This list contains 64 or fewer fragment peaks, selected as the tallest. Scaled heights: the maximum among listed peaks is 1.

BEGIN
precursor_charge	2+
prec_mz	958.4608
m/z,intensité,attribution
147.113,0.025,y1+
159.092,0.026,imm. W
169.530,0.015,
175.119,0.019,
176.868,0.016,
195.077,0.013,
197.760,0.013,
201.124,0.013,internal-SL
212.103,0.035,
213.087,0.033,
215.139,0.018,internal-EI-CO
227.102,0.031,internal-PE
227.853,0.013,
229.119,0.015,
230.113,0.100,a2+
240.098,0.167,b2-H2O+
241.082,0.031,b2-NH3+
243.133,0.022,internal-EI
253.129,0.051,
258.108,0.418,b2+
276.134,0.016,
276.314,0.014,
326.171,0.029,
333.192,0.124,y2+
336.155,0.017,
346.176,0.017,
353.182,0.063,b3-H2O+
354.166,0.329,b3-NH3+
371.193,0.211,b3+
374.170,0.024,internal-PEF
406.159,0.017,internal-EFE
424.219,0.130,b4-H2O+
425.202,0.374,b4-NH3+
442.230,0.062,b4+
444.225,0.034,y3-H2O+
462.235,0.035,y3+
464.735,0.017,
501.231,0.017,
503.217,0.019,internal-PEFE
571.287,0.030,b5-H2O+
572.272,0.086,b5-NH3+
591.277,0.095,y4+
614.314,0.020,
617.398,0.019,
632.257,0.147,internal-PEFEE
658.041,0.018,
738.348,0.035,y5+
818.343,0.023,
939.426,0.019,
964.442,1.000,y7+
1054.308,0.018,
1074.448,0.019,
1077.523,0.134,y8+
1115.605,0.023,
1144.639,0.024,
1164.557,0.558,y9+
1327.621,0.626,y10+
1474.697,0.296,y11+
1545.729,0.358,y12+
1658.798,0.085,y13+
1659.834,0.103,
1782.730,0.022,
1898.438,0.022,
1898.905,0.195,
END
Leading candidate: QEIAFYSLPEFEEWK [99%]
PTMs: none | Formula: C92H126N18O27 | Monoisotopic mass: 1914.9040 Da | Bonds covered: 12 of 14 | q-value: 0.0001 | From protein: DNA topoisomerase 2-alpha (Top2a, Q01320) | Taxon: Mus musculus | Measured neutral mass: 1914.907 Da

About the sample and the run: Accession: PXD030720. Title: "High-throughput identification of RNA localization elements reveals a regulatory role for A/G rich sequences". The sample was obtained from Mus musculus. Conditions of this sample: material: RNA pull-down eluate from differentiated neuronal cell lysate; extract: desthiobiotinylated RNA affinity purification. Peptides were produced with trypsin as the protease. MS/MS acquired on Q Exactive HF. The software merged each recognised isotope cluster into one peak at charge 1.